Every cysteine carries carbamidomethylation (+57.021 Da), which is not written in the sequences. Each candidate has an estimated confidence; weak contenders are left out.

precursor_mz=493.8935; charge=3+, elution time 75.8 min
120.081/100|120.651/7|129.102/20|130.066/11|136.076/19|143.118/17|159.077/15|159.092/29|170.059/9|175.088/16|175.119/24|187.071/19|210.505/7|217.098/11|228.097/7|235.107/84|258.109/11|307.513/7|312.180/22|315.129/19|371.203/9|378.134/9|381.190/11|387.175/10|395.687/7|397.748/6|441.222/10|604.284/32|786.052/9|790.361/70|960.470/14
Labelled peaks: y1 at 175.119; y2 at 312.180; y3 at 441.222; y4 at 604.284; y5 at 790.361; y5²⁺ at 395.687; y7 at 960.470; b3 at 378.134; y5-NH3²⁺ at 387.175; a2 at 235.107; int. DA-CO at 159.077; int. DA at 187.071; int. DAA at 258.109; int. DAAG at 315.129; imm F at 120.081; imm Y at 136.076; imm W at 159.092
Proposed peptide: DFDAAGIWYEHR
Posterior probability: 0.99
Modified residues: none | Precursor error: +0.5 ppm | Backbone bonds with an ion: 7 of 11 | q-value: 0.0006 | Residues whose order the peaks leave open: D1-D3, G6-I7

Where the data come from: Digestion enzyme: trypsin. Recorded on Q Exactive HF.